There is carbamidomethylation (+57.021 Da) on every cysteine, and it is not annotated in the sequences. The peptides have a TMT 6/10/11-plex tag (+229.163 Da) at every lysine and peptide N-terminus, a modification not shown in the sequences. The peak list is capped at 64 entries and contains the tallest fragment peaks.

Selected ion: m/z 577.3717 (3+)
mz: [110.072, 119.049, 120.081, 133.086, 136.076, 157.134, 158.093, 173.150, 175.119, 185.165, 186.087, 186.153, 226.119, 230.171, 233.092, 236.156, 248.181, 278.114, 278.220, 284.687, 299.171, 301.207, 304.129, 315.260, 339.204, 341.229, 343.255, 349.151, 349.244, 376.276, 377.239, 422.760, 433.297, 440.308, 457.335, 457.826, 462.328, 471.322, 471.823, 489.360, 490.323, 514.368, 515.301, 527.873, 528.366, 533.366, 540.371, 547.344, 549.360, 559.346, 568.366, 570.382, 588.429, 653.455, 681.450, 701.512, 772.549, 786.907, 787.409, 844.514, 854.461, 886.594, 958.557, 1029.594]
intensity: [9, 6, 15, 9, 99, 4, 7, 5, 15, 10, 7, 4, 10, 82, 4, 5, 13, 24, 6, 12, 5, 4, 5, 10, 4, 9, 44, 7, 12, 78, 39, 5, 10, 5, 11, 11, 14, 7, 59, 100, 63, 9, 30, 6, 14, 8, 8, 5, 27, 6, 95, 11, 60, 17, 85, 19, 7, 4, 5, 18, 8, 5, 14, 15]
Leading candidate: LPQIYNALVIK (prob. 99%)
Precursor error: +1.4 ppm; Intensity explained: 62%; Bonds covered: 10 of 10; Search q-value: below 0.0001; Taxon: Synechococcus elongatus; Precursor neutral mass: 1729.093 Da; Residues whose order the peaks leave open: none
Interpreted peaks: 136.08 Imm-Y, 158.09 int(NA-CO), 186.09 int(NA), 226.12 int(PQ), 230.17 cleaved tag, 278.11 int(YN), 299.17 int(NAL), 315.26 a1+, 339.20 int(PQI), 343.26 b1+, 349.15 int(YNA), 376.28 y1+, 440.31 b2+, 489.36 y2+, 540.37 a3+, 568.37 b3+, 588.43 y3+, 653.46 a4+, 681.45 b4+, 701.51 y4+, 772.55 y5+, 844.51 b5+, 886.59 y6+, 958.56 b6+, 1029.59 b7+

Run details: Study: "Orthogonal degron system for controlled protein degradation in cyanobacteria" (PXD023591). Material from Synechococcus elongatus PCC 7942 = FACHB-805 was analysed. Recorded for this sample: strain: PCC 7942; method: TMT labelling, nanoLC-MS/MS Q Exactive HF-X, HCD DDA; mixed conditions: uninduced, 2 h induced, 4 h induced degron system (3 replicates each). The digestion used trypsin.